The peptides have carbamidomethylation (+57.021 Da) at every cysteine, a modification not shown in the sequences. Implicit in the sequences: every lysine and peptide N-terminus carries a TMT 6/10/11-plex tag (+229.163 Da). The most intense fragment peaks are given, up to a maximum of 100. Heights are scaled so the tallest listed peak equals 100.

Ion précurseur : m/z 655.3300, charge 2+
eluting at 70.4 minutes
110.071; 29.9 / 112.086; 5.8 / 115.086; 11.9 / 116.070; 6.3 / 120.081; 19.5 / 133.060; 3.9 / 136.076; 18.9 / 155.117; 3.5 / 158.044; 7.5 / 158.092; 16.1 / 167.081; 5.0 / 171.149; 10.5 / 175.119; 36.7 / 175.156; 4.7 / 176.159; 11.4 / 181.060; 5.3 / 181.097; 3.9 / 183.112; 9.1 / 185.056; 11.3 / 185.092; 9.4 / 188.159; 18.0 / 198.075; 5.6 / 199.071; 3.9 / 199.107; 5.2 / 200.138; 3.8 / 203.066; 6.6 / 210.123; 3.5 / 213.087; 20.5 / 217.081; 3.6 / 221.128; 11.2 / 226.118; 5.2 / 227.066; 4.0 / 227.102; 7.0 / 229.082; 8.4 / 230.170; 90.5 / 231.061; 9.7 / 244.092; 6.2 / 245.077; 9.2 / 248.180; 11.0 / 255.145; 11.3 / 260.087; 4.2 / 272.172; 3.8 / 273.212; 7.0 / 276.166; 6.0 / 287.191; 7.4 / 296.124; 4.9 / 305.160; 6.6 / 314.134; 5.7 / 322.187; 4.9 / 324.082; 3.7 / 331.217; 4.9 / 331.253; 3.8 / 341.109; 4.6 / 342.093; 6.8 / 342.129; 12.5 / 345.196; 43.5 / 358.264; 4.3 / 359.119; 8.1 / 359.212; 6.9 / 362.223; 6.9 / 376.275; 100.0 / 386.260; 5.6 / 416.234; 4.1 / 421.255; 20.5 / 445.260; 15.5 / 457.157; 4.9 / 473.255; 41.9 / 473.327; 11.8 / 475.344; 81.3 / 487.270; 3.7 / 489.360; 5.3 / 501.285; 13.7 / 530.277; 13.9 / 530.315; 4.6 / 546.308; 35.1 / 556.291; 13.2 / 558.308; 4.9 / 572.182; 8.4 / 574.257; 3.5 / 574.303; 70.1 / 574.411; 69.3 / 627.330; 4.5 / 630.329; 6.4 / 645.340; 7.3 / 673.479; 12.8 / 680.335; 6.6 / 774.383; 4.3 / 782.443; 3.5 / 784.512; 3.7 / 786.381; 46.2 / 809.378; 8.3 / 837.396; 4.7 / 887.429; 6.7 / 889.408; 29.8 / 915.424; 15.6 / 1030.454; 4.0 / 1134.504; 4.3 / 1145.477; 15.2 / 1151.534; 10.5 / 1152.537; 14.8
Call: GVDESGDVFR (90%)
Modifications: only the fixed ones; Bonds covered: 8 of 9; Taxon: Homo sapiens; Observed mass: 1308.645 Da; Order taken from the database: S5-G6
Ion assignments: {"112.086": "immonium R-NH3", "120.081": "immonium F", "158.092": "y1-NH3", "175.119": "y1", "230.170": "cleaved tag", "287.191": "b1", "305.160": "y2-NH3", "322.187": "y2", "358.264": "a2", "386.260": "b2", "421.255": "y3", "501.285": "b3", "630.329": "b4", "680.335": "y6", "774.383": "b6", "809.378": "y7", "889.408": "b7"}

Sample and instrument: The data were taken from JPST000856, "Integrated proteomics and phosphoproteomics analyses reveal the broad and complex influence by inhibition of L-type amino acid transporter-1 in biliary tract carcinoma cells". organism=Homo sapiens. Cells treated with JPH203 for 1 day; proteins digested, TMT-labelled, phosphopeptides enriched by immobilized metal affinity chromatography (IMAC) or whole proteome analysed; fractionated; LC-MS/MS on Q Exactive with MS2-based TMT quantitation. Sample conditions: strain: KKU-100; material: biliary tract cancer cells; extract: whole proteome. Digest: trypsin. The instrument in this experiment was Q Exactive.